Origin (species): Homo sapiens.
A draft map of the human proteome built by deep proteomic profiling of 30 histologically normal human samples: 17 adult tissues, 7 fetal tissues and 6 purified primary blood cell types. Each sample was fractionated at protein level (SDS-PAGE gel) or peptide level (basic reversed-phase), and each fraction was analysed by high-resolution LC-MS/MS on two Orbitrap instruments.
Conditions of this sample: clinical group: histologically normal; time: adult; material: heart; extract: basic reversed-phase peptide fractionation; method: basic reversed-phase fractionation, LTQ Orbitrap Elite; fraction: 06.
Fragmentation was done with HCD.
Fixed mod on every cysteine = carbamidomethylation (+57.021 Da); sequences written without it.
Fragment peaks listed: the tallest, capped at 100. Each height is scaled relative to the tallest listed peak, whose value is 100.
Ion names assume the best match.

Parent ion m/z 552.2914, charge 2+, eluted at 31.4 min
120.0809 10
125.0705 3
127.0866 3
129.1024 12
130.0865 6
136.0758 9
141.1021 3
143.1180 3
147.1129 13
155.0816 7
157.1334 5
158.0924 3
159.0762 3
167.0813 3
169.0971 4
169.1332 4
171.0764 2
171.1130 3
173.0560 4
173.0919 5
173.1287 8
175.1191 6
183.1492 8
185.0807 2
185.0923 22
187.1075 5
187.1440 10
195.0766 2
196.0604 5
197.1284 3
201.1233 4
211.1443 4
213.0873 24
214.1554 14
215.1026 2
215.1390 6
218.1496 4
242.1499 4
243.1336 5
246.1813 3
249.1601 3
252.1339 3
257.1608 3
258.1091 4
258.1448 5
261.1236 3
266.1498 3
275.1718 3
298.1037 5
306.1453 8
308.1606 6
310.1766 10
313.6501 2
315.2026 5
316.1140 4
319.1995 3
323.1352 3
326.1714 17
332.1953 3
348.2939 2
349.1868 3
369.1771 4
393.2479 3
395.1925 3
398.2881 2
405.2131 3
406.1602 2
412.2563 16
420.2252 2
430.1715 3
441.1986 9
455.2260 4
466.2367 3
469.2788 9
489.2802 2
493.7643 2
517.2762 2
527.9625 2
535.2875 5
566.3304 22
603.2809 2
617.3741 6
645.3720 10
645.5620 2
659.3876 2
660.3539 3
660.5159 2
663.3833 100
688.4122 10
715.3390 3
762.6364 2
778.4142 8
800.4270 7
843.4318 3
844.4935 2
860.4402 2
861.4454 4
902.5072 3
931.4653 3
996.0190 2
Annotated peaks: 147.1129 y1 +K | 218.1496 y2 +A | 315.2026 y3 +P | 412.2563 y4 +P | 469.2788 y5 +G | 566.3304 y6 +P | 663.3833 y7 +P | 332.1953 y7^2+ | 778.4142 y8 +D | 213.0873 b2 +DP | 326.1714 b3 +I | 441.1986 b4 +D | 129.1024 y1-H2O | 130.0865 y1-NH3 | 201.1233 y2-NH3 | 195.0766 b2-H2O | 308.1606 b3-H2O | 185.0923 a2 | 127.0866 internal-PG-CO | 141.1021 internal-PA-CO | 155.0816 internal-PG | 169.0971 internal-PA | 183.1492 internal-PI-CO | 211.1443 internal-PI | 252.1339 internal-PPG | 266.1498 internal-PPA | 349.1868 internal-PPGP | 420.2252 internal-PGPPA | 517.2762 internal-PPGPPA
Hits:
  DPIDPPGPPAK | high, 99%
Elemental formula: C50H78N12O16; Monoisotopic mass: 1102.5659 Da; Stretches of unproven order: D1-P2